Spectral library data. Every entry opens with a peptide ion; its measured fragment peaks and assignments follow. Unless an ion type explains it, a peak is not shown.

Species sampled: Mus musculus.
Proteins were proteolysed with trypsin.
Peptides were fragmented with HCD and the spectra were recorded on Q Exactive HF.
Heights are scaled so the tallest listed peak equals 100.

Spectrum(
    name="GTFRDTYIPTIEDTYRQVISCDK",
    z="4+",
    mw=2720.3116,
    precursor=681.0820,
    msms={954.465: (37, "b8"), 926.470: (28, "a8"), 884.431: (89, "y15 2+"), 875.427: (21, "y15-H2O 2+"), 841.385: (100, "b7"), 835.905: (28, "y14 2+"), 813.385: (19, "a7"), 785.381: (25, "y13 2+"), 728.841: (13, "y12 2+"), 678.321: (11, "b6"), 606.809: (10, "y10 2+"), 589.958: (31, "y15 3+"), 565.270: (11, "y5"), 452.180: (26, "y4"), 412.190: (7, "b7-H2O 2+"), 365.150: (7, "y3"), 262.139: (9, "y2"), 215.138: (9, "internal-TI"), 211.144: (14, "internal-IP"), 201.124: (8, "internal-IS"), 199.108: (18, "internal-PT"), 197.129: (8, "internal-TI-H2O"), 187.144: (9, "internal-TI-CO"), 183.150: (16, "internal-IP-CO"), 181.096: (9, "internal-PT-H2O"), 173.128: (11, "internal-IS-CO"), 171.113: (15, "internal-PT-CO"), 147.113: (24, "y1"), 136.076: (29, "imm(Y)"), 130.086: (11, "y1-NH3"), 129.102: (21, "y1-H2O"), 120.081: (19, "imm(F)"), 101.072: (6, "imm(Q)")}
)
Conf.: 0.99

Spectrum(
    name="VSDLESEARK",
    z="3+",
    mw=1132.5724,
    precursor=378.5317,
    msms={832.455: (29, "y7"), 719.365: (79, "y6"), 590.322: (100, "y5"), 517.760: (21, "y9 2+"), 374.249: (23, "y3"), 351.181: (22, "y6-H2O 2+"), 295.665: (20, "y5 2+"), 147.113: (55, "y1"), 130.086: (45, "y1-NH3"), 129.102: (77, "y1-H2O")}
)
Conf.: 0.99